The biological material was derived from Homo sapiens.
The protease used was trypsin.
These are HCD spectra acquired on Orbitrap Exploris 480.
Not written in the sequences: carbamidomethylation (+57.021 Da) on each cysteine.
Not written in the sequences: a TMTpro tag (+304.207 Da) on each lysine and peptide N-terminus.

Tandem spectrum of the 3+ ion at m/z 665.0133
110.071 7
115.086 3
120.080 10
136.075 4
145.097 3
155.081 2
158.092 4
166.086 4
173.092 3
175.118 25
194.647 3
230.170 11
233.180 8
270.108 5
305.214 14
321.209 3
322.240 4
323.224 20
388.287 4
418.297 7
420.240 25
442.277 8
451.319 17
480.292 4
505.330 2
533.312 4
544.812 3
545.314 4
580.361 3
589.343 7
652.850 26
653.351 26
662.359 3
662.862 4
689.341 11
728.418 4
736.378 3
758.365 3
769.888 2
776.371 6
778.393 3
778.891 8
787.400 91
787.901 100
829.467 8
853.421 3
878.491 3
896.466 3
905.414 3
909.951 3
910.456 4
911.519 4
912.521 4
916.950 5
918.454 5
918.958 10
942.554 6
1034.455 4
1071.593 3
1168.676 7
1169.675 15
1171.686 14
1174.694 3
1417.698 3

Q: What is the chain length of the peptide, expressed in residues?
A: The peptide has 15 residues.

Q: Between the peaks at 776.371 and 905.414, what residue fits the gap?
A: The two peaks differ by 129.043; this matches glutamate (E), residue mass 129.043.

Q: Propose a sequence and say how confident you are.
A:
  DPGDSEELTRFPGLR: confident

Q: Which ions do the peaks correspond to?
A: y1 +R at 175.118, y4 +PGL at 442.277, y5 +F at 589.343, y8²⁺ +LTR at 480.292, y9²⁺ +E at 544.812, y11²⁺ +SE at 652.850, y14²⁺ +PGD at 787.400, b1 +D at 420.240, b4 +PGD at 689.341, b5 +S at 776.371, b6 +E at 905.414, b7 +E at 1034.455, b13²⁺ at 853.421, y1-NH3 at 158.092, y6-NH3 at 728.418, y7-NH3 at 829.467, y8-NH3 at 942.554, y9-NH3 at 1071.593, y14-H2O²⁺ at 778.393, y14-NH3²⁺ at 778.891, b5-H2O at 758.365, internal PG at 155.081, internal PGD at 270.108, immonium F at 120.080, cleaved tag at 305.214, y9²⁺ iso1 at 545.314, y11²⁺ iso1 at 653.351, y14²⁺ iso1 at 787.901